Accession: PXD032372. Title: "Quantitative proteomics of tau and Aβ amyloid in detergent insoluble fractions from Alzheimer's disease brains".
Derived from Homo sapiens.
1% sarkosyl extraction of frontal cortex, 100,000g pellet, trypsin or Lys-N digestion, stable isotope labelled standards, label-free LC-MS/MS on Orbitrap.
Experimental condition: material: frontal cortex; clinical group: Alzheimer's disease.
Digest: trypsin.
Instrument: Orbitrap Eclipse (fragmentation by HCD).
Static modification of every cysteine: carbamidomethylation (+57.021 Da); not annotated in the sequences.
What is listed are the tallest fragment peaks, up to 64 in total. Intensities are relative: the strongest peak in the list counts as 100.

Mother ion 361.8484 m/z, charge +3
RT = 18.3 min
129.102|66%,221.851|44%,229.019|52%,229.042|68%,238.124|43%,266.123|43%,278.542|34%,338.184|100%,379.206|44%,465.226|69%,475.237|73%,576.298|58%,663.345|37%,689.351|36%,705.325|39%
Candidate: HQLETHYR (99%)
Mods: none; Calculated monoisotopic mass: 1082.5257 Da; Explained intensity: 58%; Cleavages seen: 5 of 7; Order taken from the database: H1-Q2, Y7-R8
Fragment ions: 238.124 -> y_3^2, 266.123 -> b_2, 338.184 -> y_2, 379.206 -> b_3, 465.226 -> y_7-NH3^2, 475.237 -> y_3, 576.298 -> y_4, 705.325 -> y_5